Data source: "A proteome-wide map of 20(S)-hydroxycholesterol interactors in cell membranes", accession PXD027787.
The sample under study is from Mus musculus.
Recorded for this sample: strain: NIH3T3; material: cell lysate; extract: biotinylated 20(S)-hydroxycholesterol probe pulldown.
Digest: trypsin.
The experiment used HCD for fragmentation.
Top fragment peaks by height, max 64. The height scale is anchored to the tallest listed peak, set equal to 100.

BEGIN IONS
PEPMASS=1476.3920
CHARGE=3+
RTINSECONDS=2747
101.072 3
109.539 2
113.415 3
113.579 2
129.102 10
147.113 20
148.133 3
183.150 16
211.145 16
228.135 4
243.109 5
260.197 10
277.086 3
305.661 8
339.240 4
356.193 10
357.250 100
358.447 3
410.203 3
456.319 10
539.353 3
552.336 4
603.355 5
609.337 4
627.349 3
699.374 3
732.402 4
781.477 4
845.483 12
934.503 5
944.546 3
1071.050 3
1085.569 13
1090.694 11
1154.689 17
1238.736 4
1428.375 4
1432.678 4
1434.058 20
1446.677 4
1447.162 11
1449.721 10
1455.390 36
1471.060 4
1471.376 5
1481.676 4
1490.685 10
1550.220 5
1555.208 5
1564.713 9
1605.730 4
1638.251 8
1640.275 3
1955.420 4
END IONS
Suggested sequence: LNQATVTSNRPGLFYGQC(cam)SEIC(cam)GSNHSFM(ox)PIVLEM(ox)VPLK
Estimated confidence: 0.90
Modified residues: carbamidomethylation on C18, carbamidomethylation on C22, oxidation on M29 and oxidation on M35
Theoretical neutral mass: 4426.1218 Da
Share of listed intensity explained: 63%
Bonds covered: 14 of 38
Observed mass: 4426.154 Da
Stretches of unproven order: L1-N2, A4-V6, T7-R10, P11-H26, S27-M29, P30-I31
What each peak is:
| m/z | ion |
|---|---|
| 147.11 | y1 +K |
| 260.20 | y2 +L |
| 357.25 | y3 +P |
| 456.32 | y4 +V |
| 603.36 | y5 +M(ox) |
| 732.40 | y6 +E |
| 845.48 | y7 +L |
| 944.55 | y8 +V |
| 1154.69 | y10 +PI |
| 228.14 | b2 +LN |
| 356.19 | b3 +Q |
| 627.35 | b6 +ATV |
| 1085.57 | b10 |
| 1446.68 | b26^2 |
| 129.10 | y1-H2O |
| 339.24 | y3-H2O |
| 539.35 | y5-CH4SO |
| 1090.69 | y10-CH4SO |
| 410.20 | b4-NH3 |
| 609.34 | b6-H2O |
| 1481.68 | b27-NH3^2 |
| 1555.21 | b28-NH3^2 |
| 183.15 | internal PI-CO |
| 211.15 | internal PI |
| 243.11 | internal NQ |
| 277.09 | internal EM(ox) |
| 699.37 | internal PIVLEM(ox) |
| 101.07 | Q immonium |